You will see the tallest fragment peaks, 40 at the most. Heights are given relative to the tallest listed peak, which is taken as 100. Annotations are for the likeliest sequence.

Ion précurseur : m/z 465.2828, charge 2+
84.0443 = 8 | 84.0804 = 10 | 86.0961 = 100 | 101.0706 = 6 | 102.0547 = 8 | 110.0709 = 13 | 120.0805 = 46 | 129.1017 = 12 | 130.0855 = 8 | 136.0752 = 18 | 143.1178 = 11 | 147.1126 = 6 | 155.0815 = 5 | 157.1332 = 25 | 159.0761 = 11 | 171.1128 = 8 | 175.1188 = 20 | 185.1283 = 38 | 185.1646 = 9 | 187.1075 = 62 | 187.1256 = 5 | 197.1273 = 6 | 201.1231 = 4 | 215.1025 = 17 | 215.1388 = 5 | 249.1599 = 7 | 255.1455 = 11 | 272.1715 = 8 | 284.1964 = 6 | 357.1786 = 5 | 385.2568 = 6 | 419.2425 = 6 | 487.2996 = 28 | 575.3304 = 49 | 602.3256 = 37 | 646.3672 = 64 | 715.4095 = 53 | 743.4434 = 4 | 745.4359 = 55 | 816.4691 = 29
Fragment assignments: y1 +R (175.12); y2 +P (272.17); y3 +F (419.24); y5 +GV (575.33); y6 +A (646.37); y7 +V (745.44); y8 +A (816.47); b2 +IA (185.13); b3 +V (284.20); y2-NH3 (255.15); a2 (157.13); internal AV-CO (143.12); internal AV (171.11); L/I immonium (86.10); F immonium (120.08)
Rank 1: IAVAGVFPR, 99%
Molecular formula: C44H72N12O10
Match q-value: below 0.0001
Taxon: Toxoplasma gondii
Measured neutral mass: 928.551 Da

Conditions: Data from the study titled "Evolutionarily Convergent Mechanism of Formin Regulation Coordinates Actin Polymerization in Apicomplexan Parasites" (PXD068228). Sample source (organism): Toxoplasma gondii ME49. The sample: strain: ME49; extract: in-gel tryptic digest. Digest: trypsin. Acquisition was done on Orbitrap Eclipse.